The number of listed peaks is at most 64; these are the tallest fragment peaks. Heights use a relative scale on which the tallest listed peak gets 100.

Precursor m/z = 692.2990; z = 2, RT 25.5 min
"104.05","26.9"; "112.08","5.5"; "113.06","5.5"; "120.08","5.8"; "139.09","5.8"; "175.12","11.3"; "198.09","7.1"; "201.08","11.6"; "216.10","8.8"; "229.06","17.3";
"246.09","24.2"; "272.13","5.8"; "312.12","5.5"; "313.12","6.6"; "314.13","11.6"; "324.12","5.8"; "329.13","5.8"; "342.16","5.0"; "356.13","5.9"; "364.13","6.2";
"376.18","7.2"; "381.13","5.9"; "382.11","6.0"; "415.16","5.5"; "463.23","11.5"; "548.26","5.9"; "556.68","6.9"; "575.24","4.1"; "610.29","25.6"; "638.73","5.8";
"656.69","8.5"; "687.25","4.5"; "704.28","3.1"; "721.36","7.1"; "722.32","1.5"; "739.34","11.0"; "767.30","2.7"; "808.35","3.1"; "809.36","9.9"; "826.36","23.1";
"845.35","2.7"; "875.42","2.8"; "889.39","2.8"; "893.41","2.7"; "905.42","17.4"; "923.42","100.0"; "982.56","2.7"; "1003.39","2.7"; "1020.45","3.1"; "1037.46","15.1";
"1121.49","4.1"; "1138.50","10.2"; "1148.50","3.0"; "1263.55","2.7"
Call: MNTNPSEFSSNR
Confidence: near certain
Calculated mass: 1382.5885 Da
Matched intensity: 61%
Bond coverage: 7 of 11
Protein: Nicotinate phosphoribosyltransferase (Cgl2517, Q8NMP9)
Residues: 1-12
Peak annotations: 104.05 -> imm M; 120.08 -> imm F; 229.06 -> b2-NH3; 246.09 -> b2; 314.13 -> internal-PSE; 329.13 -> b3-H2O; 463.23 -> y4; 610.29 -> y5; 722.32 -> y6-NH3; 739.34 -> y6; 808.35 -> y7-H2O; 826.36 -> y7; 905.42 -> y8-H2O; 923.42 -> y8; 1020.45 -> y9-NH3; 1037.46 -> y9; 1121.49 -> y10-NH3; 1138.50 -> y10

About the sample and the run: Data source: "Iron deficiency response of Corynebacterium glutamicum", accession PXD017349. Source species: Corynebacterium glutamicum ATCC 13032. Sample details: strain: ATCC 13032; genotype: wild type; material: cells; medium: glucose minimal medium; time: late exponential phase; treatment: regular iron; dose: 36 µM iron. The digesting enzyme was trypsin. Acquired on TripleTOF 6600.